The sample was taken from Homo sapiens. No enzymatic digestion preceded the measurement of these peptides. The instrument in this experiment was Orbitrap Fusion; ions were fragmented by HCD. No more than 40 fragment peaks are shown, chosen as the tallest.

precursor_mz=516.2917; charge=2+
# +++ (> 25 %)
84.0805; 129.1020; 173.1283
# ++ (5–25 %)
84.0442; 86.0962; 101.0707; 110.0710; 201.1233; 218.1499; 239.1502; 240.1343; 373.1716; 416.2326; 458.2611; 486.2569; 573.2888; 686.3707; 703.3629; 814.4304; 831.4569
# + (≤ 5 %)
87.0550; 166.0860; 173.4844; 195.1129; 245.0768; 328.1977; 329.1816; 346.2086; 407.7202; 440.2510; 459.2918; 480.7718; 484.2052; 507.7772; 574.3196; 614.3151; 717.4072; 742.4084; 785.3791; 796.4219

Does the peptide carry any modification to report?
Modifications to report: none.

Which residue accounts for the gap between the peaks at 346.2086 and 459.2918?
It works out to 113.0832, which fits leucine or isoleucine (L/I) (residue mass 113.0841).

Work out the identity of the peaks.
218.1499 y2+ +KA; 346.2086 y3+ +Q; 459.2918 y4+ +I; 574.3196 y5+ +D; 703.3629 y6+ +E; 831.4569 y7+ +K; 416.2326 y7++; 201.1233 b2+ +SL; 458.2611 b4+ +KE; 573.2888 b5+ +D; 686.3707 b6+ +I; 814.4304 b7+ +Q; 407.7202 b7++; 328.1977 y3-H2O+; 329.1816 y3-NH3+; 440.2510 b4-H2O+; 796.4219 b7-H2O+; 173.1283 a2+; 507.7772 precursor-NH3++; 245.0768 internal ED; 373.1716 internal KED; 486.2569 internal LKED; 84.0442 immonium E-H2O; 84.0805 immonium K-NH3; 86.0962 immonium L/I; 101.0707 immonium Q

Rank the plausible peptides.
SLKEDIQKA (very high)

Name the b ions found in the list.
b2, b4, b5, b6 and b7.